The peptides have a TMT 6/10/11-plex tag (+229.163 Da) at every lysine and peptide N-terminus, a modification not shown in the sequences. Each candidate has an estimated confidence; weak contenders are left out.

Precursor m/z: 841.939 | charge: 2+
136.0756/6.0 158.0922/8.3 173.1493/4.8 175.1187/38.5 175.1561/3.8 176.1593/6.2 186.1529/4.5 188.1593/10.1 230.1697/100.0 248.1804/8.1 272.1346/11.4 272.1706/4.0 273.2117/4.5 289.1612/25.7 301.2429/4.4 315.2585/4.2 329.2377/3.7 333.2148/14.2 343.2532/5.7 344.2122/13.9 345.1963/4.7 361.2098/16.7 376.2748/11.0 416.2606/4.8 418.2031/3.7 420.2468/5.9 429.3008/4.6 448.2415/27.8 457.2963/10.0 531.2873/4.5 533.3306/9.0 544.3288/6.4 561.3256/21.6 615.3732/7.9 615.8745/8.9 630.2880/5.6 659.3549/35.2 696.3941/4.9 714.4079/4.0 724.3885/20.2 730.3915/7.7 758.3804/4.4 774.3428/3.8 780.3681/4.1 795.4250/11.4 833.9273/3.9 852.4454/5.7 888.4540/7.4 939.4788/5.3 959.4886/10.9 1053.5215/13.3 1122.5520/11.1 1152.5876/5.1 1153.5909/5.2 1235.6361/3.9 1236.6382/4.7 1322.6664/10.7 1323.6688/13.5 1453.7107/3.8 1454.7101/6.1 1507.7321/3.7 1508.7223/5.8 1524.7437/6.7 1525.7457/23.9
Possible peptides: {"MSLYAGSNVLENR": "high, 99%"}
PTMs: only the fixed ones | Chemical formula: C69[13C]4H120N19[15N]O23S | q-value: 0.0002 | Protein's organism: Drosophila melanogaster | Measured neutral mass: 1681.863 Da
Matched peaks: 136.08 Y immonium | 158.09 y1-NH3 | 175.12 y1 | 230.17 cleaved tag | 272.13 y2-NH3 | 289.16 y2 | 333.21 a1 | 361.21 b1 | 418.20 y3 | 420.25 a2 | 448.24 b2 | 531.29 y4 | 533.33 a3 | 561.33 b3 | 696.39 a4 | 724.39 b4 | 795.43 b5 | 852.45 b6 | 888.45 y8 | 939.48 b7 | 959.49 y9 | 1053.52 b8 | 1122.55 y10 | 1152.59 b9 | 1153.59 b9 M+1 | 1235.64 y11 | 1236.64 y11 M+1 | 1322.67 y12 | 1323.67 y12 M+1

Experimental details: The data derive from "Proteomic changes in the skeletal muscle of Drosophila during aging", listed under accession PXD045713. Sample species: Drosophila melanogaster. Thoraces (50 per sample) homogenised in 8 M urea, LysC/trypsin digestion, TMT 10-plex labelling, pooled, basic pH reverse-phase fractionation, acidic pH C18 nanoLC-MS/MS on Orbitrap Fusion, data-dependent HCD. Protease: trypsin. MS instrument: Orbitrap Fusion | fragmentation: HCD.